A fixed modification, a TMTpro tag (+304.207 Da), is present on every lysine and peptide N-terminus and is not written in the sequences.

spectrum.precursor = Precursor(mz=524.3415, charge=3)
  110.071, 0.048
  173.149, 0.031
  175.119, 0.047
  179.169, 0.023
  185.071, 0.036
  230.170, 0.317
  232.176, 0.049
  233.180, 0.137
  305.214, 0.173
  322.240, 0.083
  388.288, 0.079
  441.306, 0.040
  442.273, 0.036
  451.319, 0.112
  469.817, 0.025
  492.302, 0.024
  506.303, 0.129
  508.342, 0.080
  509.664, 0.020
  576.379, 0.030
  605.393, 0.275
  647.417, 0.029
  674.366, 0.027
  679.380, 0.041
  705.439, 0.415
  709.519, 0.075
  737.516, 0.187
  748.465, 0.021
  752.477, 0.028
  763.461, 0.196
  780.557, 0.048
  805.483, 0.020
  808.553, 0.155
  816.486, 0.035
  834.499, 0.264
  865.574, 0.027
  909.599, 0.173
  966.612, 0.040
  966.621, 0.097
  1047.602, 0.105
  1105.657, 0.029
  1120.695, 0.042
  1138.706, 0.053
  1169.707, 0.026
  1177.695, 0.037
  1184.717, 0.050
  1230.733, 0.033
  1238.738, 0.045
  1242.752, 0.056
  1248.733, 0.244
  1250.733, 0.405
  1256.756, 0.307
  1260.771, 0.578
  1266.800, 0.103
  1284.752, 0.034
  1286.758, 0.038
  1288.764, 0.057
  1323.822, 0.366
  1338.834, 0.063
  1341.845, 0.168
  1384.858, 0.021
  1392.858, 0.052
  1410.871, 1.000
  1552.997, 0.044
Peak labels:
| m/z | ion |
|---|---|
| 451.319 | y1 |
| 508.342 | y2 |
| 605.393 | y3 |
| 763.461 | y5 |
| 834.499 | y6 |
| 737.516 | b1 |
| 808.553 | b2 |
| 909.599 | b3 |
| 966.621 | b4 |
| 1120.695 | b6 |
| 816.486 | y6-H2O |
| 709.519 | a1 |
| 780.557 | a2 |
| 305.214 | whole tag |
Call: KATGPGK (prob. 0.99)
Modified residues: only the fixed ones; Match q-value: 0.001; Precursor neutral mass: 1570.003 Da

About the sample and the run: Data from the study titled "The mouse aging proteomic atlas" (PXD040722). Organism of origin: Mus musculus. Sample conditions: strain: C57BL/6J; genotype: wild type; mixed in run: ages 6, 15, 24 and 30 months. Digested with trypsin. The instrument used was Orbitrap Fusion Lumos.